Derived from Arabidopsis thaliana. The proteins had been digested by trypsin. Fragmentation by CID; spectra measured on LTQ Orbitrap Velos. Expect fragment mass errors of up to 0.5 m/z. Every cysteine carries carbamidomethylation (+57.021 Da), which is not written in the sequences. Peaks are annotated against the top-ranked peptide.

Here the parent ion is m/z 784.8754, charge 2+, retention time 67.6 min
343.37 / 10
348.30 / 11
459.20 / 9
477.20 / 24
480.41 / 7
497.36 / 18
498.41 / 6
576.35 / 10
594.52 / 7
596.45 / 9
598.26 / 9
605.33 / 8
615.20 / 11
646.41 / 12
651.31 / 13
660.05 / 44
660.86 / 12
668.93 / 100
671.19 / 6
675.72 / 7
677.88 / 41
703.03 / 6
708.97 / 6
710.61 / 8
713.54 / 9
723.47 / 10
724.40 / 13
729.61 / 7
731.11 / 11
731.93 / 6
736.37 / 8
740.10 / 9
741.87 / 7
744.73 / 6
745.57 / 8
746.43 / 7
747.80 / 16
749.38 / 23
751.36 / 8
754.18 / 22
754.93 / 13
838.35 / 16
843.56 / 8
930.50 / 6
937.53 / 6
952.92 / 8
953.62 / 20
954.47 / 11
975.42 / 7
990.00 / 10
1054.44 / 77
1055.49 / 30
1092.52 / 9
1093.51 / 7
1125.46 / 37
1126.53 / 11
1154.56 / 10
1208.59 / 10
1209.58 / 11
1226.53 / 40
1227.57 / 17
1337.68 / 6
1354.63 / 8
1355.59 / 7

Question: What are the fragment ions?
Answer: 348.30: y3 +SNK, 477.20: y4 +E, 576.35: y5 +V, 723.47: y6 +F, 838.35: y7 +D, 1054.44: y9 +TD, 1125.46: y10 +A, 1226.53: y11 +T, 1354.63: y12 +Q, 677.88: y12^2+, 1092.52: b10, 459.20: y4-18, 1208.59: y11-18, 1209.58: y11-17, 1337.68: y12-17, 668.93: y12-18^2+, 598.26: b6-18, 975.42: b9-18, 1055.49: y9 13C, 1093.51: b10 13C, 1126.53: y10 13C, 1227.57: y11 13C, 1355.59: y12 13C

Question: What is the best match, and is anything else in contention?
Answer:
  TIQTATDDFVESNK: firm, 99%

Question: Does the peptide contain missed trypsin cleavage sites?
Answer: No missed cleavages.

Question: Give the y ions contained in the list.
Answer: y3, y4, y5, y6, y7, y9, y10, y11 and y12.

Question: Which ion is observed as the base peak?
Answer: m/z 668.93 represents y12-18^2+, namely the last 12 residues (QTATDDFVESNK), charge 2+ after loss of water.

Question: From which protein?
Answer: Cysteine-rich receptor-like protein kinase 10 (CRK10, Q8GYA4), residues 340 to 353; number of other genes with the same peptide: 1.